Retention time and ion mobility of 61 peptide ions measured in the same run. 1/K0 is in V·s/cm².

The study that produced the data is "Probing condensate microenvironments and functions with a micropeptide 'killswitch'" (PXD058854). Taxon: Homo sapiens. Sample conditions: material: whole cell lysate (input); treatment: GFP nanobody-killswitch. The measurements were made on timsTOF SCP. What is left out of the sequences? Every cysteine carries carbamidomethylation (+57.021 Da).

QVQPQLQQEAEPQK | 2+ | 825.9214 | 18.4 min | 1.043
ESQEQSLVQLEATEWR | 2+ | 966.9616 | 42.1 min | 1.145
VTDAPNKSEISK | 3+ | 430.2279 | 11.9 min | 0.764
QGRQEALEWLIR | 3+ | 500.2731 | 41.0 min | 0.776
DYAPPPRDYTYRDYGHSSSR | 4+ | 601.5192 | 18.7 min | 0.879
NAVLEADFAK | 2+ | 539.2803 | 29.7 min | 0.870
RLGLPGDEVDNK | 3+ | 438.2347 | 22.7 min | 0.743
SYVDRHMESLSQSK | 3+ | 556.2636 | 17.3 min | 0.795
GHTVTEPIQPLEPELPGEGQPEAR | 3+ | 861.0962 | 37.8 min | 0.953
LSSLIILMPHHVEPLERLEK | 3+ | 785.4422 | 44.7 min | 1.008
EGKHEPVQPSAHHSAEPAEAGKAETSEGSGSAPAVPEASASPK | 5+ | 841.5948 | 16.3 min | 1.110
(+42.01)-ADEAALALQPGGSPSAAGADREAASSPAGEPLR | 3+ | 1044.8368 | 39.2 min | 1.200
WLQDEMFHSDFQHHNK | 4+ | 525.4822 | 31.8 min | 0.791
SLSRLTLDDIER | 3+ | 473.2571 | 33.5 min | 0.744
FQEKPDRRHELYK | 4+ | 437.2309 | 11.9 min | 0.741
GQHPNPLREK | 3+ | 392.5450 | 11.3 min | 0.699
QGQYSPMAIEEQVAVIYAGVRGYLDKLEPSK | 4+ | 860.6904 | 63.3 min | 1.057
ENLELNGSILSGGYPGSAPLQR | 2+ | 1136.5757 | 45.6 min | 1.253
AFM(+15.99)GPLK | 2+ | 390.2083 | 21.0 min | 0.697
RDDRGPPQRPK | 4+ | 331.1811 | 10.5 min | 0.668
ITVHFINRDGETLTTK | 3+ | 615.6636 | 29.0 min | 0.874
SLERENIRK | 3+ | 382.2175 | 11.2 min | 0.684
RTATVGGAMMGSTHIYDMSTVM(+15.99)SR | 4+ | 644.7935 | 33.0 min | 0.924
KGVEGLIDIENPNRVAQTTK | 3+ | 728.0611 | 33.4 min | 0.957
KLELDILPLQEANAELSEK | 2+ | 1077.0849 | 50.6 min | 1.232
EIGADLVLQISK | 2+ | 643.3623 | 44.3 min | 0.953
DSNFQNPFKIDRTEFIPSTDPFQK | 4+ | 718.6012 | 48.4 min | 0.945
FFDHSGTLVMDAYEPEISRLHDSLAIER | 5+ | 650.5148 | 49.1 min | 0.889
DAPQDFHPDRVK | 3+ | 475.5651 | 16.1 min | 0.683
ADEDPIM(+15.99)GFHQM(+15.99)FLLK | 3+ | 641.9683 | 52.9 min | 0.832
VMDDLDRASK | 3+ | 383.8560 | 15.2 min | 0.705
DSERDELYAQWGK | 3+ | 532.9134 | 28.7 min | 0.797
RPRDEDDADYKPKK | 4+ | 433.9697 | 10.6 min | 0.758
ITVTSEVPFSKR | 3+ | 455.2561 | 29.0 min | 0.768
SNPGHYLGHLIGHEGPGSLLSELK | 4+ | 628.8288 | 42.6 min | 0.899
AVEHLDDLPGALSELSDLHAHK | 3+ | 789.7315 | 43.6 min | 1.047
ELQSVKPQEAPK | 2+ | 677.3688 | 14.6 min | 1.026
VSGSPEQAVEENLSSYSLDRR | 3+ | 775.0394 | 38.8 min | 0.987
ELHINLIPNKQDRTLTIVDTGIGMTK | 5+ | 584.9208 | 44.5 min | 0.888
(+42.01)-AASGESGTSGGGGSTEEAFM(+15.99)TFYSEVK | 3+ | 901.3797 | 48.2 min | 1.109
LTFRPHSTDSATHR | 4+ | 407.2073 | 13.2 min | 0.751
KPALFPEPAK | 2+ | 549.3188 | 24.0 min | 0.870
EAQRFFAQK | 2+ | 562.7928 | 17.2 min | 0.871
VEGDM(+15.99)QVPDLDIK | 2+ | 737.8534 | 39.0 min | 0.996
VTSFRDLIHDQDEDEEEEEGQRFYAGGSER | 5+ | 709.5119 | 35.1 min | 0.952
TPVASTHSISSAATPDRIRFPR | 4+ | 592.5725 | 28.7 min | 0.901
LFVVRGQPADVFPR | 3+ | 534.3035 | 38.3 min | 0.790
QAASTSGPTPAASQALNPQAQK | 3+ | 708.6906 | 22.1 min | 0.995
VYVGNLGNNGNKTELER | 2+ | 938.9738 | 23.5 min | 1.176
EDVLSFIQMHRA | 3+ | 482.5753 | 43.8 min | 0.771
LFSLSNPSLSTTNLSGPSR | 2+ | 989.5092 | 43.3 min | 1.162
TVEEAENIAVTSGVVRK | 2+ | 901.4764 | 28.8 min | 1.187
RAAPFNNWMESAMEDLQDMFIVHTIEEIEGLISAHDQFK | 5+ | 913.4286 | 64.8 min | 1.076
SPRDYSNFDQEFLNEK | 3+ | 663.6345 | 34.5 min | 0.863
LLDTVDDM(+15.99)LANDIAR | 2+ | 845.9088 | 48.3 min | 1.084
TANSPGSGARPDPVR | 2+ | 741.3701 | 12.6 min | 0.992
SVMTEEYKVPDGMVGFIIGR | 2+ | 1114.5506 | 51.5 min | 1.255
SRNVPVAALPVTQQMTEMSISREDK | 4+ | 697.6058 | 39.7 min | 0.956
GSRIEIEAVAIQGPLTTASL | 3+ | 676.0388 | 51.8 min | 0.863
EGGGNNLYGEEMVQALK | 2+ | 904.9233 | 39.9 min | 1.101
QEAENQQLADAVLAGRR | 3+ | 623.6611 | 30.6 min | 0.913